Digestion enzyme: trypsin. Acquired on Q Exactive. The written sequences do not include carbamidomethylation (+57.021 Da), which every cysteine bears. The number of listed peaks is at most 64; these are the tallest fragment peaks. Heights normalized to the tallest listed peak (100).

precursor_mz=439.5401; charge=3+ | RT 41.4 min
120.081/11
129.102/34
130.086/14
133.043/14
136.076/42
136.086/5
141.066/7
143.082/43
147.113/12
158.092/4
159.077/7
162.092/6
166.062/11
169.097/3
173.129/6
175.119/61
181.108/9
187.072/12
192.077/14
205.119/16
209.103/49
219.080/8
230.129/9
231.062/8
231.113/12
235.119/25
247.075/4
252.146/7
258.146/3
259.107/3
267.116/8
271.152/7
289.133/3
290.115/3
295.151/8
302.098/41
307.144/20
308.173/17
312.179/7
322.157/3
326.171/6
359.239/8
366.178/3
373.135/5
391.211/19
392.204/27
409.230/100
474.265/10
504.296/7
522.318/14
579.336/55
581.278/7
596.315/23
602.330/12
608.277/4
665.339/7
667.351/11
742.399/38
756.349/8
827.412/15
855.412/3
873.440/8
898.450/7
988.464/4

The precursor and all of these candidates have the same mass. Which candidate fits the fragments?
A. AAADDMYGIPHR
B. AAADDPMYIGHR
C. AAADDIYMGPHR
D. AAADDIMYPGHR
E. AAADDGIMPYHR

Answer: A (AAADDMYGIPHR). Compare the matched b and y ions: 10 for A, 5 for B, 7 for C, 5 for D and 5 for E.

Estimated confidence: very strong
Ions assigned: 409.23 y3; 175.12 y1; 579.34 y5; 143.08 b2; 136.08 imm Y; 302.10 internal ADD; 742.40 y6; 392.20 y3-NH3; 235.12 internal PH; 205.12 y3++; 522.32 y4; 187.07 internal AD; 219.08 internal DM-CO; 295.15 y2-NH3; 873.44 y7; 231.06 internal DD; 312.18 y2; 159.08 internal AD-CO; 373.14 internal AADD; 988.46 y8; 158.09 y1-NH3; 247.08 internal DM